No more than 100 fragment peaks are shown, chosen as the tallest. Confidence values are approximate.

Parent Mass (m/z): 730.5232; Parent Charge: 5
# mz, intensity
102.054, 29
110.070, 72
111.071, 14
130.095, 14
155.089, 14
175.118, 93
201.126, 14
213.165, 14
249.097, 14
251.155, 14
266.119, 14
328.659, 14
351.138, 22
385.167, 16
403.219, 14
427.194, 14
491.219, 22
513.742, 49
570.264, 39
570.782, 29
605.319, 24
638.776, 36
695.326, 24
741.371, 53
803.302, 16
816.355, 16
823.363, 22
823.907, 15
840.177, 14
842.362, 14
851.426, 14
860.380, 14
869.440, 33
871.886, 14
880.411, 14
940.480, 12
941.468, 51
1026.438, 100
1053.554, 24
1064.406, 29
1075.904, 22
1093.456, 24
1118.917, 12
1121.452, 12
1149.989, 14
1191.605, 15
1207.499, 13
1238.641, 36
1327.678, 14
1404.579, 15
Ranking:
- HQHGSHGGLDIVIIEEEDDSDHHLAQHLSNDR plus a calcium ion in place of two protons (+37.947 Da), site not determined (about even)
Observed mass: 3647.580 Da
Annotation: 102.054 is imm. E, 110.070 is imm. H, 175.118 is y1, 249.097 is b2-NH3, 491.219 is y4, 638.776 is b12²⁺, 695.326 is b13²⁺, 741.371 is y6, 851.426 is y7-H2O, 869.440 is y7, 871.886 is y15-NH3²⁺, 880.411 is y15²⁺, 940.480 is y8, 1053.554 is y9, 1064.406 is b10, 1327.678 is y11

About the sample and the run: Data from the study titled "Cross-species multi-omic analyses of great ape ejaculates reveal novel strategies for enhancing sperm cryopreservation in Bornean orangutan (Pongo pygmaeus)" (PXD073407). Species in the dataset: Pan troglodytes and Pongo pygmaeus. The sample: material: seminal plasma. The digestion used trypsin. Data acquired on Orbitrap Fusion.